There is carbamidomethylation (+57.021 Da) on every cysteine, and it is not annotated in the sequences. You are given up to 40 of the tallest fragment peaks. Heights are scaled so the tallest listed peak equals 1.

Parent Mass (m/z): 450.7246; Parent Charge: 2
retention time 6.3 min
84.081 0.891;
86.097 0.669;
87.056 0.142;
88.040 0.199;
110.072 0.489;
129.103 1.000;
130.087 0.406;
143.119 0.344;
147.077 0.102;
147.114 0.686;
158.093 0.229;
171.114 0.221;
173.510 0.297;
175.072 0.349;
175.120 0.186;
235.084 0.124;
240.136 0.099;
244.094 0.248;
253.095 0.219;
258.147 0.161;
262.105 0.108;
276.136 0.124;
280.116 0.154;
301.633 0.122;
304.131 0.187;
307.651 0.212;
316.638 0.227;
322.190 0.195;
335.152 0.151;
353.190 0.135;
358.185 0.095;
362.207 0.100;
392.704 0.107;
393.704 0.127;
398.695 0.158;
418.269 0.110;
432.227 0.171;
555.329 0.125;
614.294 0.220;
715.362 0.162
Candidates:
#1 NACHGTIK (0.99)
PTMs: only the fixed ones | Formula: C36H61N13O12S | Calculated monoisotopic mass: 899.4283 Da | Mass error: +7.0 ppm | Precursor neutral mass: 899.435 Da
Assignments: 84.081 imm(K-NH3) | 86.097 imm(L/I) | 87.056 a1 | 110.072 imm(H) | 129.103 y1-H2O | 130.087 y1-NH3 | 147.114 y1 | 158.093 a2 | 358.185 y6 2+ | 393.704 y7 2+ | 418.269 y4 | 555.329 y5 | 715.362 y6

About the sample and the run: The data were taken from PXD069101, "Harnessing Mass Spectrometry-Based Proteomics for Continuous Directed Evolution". The sample was obtained from Saccharomyces cerevisiae. The sample: method: nano C18 LC, Orbitrap Fusion DDA, label-free. Digestion was done with trypsin. Ion dissociation was performed by HCD.